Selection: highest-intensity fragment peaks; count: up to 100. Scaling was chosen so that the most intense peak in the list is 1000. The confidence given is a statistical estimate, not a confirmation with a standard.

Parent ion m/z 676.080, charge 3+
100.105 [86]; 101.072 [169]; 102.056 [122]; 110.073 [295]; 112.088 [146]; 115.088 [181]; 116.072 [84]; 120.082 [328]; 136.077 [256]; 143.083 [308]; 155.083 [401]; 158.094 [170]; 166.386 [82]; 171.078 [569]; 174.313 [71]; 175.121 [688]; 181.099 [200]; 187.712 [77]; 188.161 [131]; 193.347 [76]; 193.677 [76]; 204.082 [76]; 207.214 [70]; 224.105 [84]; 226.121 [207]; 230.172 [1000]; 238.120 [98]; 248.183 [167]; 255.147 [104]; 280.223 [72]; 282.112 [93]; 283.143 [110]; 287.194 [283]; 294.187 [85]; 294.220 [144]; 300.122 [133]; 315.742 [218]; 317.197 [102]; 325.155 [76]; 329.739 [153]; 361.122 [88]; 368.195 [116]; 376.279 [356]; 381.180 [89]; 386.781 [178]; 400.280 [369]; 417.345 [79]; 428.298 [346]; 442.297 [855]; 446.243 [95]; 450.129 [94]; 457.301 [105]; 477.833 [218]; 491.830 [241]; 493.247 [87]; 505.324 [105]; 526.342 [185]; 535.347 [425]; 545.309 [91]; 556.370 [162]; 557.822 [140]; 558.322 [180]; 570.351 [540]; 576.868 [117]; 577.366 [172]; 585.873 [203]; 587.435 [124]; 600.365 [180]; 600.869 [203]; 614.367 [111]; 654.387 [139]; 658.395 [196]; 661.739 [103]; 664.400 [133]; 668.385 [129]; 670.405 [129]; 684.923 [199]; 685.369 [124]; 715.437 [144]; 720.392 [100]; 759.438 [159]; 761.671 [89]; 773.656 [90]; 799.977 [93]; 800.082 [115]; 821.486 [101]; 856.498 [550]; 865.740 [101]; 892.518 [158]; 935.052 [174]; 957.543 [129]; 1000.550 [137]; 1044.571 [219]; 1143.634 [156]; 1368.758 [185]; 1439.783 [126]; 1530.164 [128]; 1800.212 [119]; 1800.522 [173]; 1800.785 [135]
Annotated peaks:
101.07: Imm-Q
102.06: Imm-E
112.09: Imm-R-NH3
158.09: y1-NH3
175.12: y1
230.17: cleaved tag
294.22: b1(2+)
317.20: y3
329.74: b2(2+)
442.30: b4(2+)
446.24: y4
491.83: b5(2+)
526.34: b6-H2O(2+)
535.35: b6(2+)
545.31: y5
576.87: b7-H2O(2+)
577.37: b7-NH3(2+)
585.87: b7(2+)
587.44: b1
658.40: y6
670.41: p-NH3(3+)
684.92: b9(2+)
759.44: y7
856.50: y8
957.54: y9
1044.57: y10
1143.63: y11
1368.76: y13
1439.78: y14
Candidate: (tmt)-K(tmt)APQVSTPTLVEAAR
Probability correct: 99%
PTMs: a TMT 6/10/11-plex tag on the N-terminus and a TMT 6/10/11-plex tag on K1; Chemical formula: C84[13C]8H158N22[15N]2O26; Explained intensity: 39%; Protein: Albumin (Alb, P07724); Position in protein: 438-452; Neutral mass: 2025.218 Da; Peptide ends: one end was not made by the enzyme; Order not fixed by the main ion series: P3-Q4

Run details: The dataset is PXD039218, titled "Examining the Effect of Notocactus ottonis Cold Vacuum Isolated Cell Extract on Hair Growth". Recorded for this sample: organism: Mus musculus; material: skin; treatment: vehicle (propylene glycol, ethanol, water); time: 1 week; fraction: 4. Protein cleavage by trypsin. Spectra from Q Exactive, fragmentation method HCD.